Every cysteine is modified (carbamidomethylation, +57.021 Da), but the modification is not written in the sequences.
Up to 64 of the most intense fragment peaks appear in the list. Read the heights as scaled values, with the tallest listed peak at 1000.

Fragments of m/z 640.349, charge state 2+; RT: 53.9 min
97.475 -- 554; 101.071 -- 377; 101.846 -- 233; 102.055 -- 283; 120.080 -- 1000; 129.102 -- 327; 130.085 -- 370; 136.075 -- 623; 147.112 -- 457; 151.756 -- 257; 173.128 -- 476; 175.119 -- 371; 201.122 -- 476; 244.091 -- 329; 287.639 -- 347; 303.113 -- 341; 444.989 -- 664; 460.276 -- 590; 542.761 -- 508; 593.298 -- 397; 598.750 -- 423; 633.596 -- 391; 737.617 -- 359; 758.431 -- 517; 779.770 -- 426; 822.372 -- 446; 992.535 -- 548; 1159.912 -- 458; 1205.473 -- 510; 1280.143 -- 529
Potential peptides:
1. LSSSFANIALEK 99%
Molecular formula: C57H94N14O19 | From protein: CAAX prenyl protease 2/Lysostaphin resistance protein A-like domain-containing protein (GSPATT00005404001, A0BQ36) | Residues: 68-79 | Species: Paramecium tetraurelia | Precursor neutral mass: 1278.683 Da
Assigned peaks: y1 +K 147.11; y4 +ALE 460.28; y7 +ANI 758.43; y9 +SF 992.54; b2 +LS 201.12; b6 593.30; y1-H2O 129.10; y1-NH3 130.09; a2 173.13; imm(E) 102.06; imm(F) 120.08

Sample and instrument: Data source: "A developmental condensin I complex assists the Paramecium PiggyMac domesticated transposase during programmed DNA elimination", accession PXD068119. The material is from Paramecium tetraurelia. The study asks how the Paramecium PiggyMac (Pgm) domesticated transposase and its PgmL partners are targeted during programmed DNA elimination. Proximity labelling proteomes of Pgm and PgmL4a revealed condensin I subunits, and immunoprecipitations of a developmental condensin tested its physical links to the cleavage machinery. The protease used was trypsin. The spectra were recorded on timsTOF Pro 2.